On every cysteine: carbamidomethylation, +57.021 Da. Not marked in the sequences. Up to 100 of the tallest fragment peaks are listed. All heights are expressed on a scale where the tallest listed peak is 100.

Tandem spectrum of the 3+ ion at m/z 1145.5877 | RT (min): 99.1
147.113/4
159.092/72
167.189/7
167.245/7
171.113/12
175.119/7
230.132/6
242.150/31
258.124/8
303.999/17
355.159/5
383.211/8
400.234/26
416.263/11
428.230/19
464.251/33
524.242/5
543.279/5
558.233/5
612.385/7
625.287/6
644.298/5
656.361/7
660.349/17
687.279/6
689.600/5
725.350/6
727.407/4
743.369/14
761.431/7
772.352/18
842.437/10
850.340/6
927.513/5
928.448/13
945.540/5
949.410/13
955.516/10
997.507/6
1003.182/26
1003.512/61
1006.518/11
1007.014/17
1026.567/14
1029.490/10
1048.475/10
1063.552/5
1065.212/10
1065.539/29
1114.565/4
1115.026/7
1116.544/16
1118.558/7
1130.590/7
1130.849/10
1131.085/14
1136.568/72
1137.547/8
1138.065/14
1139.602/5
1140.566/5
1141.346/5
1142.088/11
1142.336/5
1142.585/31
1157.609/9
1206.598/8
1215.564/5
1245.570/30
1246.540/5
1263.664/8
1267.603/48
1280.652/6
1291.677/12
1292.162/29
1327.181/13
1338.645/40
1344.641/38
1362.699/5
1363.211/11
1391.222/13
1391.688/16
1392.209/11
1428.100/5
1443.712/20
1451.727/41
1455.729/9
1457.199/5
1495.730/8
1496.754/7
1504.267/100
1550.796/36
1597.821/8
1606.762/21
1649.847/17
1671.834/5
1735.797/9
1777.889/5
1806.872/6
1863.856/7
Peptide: GLAWPEGAAGLEGTLPRPLLSCTQALDEDLQR (0.90)
Chemical formula: C149H240N42O49S | Bonds covered: 13 of 31 | Protein: BAI1 associated protein 3 (BAIAP3, A0AAA9TLY5) | Taxon: Bos taurus | Measured neutral mass: 3433.741 Da | Order taken from the database: G1-L2, G10-L11, G13-L15, P16-D29, L30-Q31
Marked peaks: imm W 159.092, b2+ 171.113, y1+ 175.119, b3+ 242.150, int. PEGA 355.159, a4+ 400.234, y3+ 416.263, b4+ 428.230, y17-H2O++ 997.507, y17++ 1006.518, y17++ iso1 1007.014, precursor-H2O+++ 1139.602, y20++ 1142.088, y21++ 1206.598, y23++ 1291.677, y24++ 1327.181, y25++ 1362.699, y25++ iso1 1363.211, y26++ 1391.222, b28-H2O++ 1443.712, y27++ 1455.729, y28-NH3++ 1495.730, y28++ 1504.267

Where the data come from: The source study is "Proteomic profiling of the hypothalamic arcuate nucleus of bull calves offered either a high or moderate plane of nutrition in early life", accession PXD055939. organism=Bos taurus. Conditions of this sample: material: hypothalamic arcuate nucleus. The digestion used trypsin. The spectra come from Q Exactive HF, and fragmentation was by HCD.